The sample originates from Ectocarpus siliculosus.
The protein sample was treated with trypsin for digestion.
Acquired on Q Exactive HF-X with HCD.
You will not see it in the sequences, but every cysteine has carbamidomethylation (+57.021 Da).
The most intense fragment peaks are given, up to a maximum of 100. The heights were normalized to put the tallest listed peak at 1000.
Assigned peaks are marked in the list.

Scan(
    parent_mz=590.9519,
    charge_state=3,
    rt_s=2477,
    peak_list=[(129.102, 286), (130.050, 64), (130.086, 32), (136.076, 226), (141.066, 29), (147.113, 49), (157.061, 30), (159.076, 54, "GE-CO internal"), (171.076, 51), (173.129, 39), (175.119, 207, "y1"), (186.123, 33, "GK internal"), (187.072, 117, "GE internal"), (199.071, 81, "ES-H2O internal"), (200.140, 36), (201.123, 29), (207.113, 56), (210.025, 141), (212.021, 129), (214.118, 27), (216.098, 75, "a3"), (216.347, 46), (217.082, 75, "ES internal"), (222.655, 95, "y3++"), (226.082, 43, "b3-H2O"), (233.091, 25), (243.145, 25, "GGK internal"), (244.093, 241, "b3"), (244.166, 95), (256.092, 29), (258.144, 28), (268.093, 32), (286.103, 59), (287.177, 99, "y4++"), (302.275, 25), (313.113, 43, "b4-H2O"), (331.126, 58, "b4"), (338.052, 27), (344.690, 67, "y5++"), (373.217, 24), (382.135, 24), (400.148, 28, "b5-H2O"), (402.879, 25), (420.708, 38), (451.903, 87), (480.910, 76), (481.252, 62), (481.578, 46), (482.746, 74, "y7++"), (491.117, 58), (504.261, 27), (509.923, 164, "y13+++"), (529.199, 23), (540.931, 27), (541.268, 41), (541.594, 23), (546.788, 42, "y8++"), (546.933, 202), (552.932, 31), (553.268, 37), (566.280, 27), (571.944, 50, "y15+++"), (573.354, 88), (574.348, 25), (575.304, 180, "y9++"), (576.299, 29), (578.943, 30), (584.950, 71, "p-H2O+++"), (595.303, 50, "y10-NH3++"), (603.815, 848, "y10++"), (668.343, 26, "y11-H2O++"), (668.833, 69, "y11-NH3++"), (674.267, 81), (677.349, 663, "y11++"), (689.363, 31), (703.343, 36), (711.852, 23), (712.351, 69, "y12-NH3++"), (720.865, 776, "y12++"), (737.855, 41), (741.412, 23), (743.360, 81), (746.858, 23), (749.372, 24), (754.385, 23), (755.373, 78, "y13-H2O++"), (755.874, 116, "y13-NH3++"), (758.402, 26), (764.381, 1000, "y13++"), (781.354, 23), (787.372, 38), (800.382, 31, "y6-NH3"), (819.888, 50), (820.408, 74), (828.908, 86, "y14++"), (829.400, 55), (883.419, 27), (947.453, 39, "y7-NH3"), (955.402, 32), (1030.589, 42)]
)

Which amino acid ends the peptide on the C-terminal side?
Arginine (R)

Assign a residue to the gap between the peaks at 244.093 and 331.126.
It works out to 87.033, which fits serine (S) (residue mass 87.032).

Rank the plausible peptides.
GGESSFGGKFEDEIRR
Chance of being right: 99%
Not ruled out: none found